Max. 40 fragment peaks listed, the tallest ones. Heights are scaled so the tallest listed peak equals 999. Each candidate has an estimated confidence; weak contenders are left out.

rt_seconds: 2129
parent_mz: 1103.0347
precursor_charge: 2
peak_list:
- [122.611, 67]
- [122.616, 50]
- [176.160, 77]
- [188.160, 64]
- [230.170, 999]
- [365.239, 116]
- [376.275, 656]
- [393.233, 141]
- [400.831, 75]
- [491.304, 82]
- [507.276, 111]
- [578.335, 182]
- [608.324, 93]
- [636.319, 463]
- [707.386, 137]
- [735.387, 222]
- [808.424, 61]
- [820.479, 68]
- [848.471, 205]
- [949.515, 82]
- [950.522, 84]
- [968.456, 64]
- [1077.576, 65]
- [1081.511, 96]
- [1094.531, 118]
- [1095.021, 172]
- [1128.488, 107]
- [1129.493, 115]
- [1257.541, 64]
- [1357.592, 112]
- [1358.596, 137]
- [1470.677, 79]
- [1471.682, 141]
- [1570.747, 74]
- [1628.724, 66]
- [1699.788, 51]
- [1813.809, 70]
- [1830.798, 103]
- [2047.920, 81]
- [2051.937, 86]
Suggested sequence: (+229.16)-YNEVLTQC(+57.02)C(+57.02)TESDK(+229.16) - 99%
Modified residues: a TMT 6/10/11-plex tag on the N-terminus, carbamidomethylation on C8, carbamidomethylation on C9 and a TMT 6/10/11-plex tag on K14; Elemental formula: C86[13C]8H151N21[15N]2O33S2; Error: +2.4 ppm; Explained intensity: 75%; From protein: Albumin (Alb, P02770); Position in protein: 185-198; Observed mass: 2204.055 Da
Labelled peaks:
230.170 intact tag
365.239 a(1)
376.275 y(1)
393.233 b(1)
491.304 y(2)
507.276 b(2)
578.335 y(3)
608.324 a(3)
636.319 b(3)
735.387 b(4)
808.424 y(5)
820.479 a(5)
848.471 b(5)
949.515 b(6)
950.522 b(6) 13C
968.456 y(6)
1077.576 b(7)
1128.488 y(7)
1129.493 y(7) 13C
1357.592 y(9)
1358.596 y(9) 13C
1470.677 y(10)
1471.682 y(10) 13C

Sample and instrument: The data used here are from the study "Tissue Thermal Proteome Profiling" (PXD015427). In terms of species, the sample is from Rattus norvegicus. The digest was prepared with trypsin. Spectra were acquired by HCD fragmentation; the instrument was Q Exactive.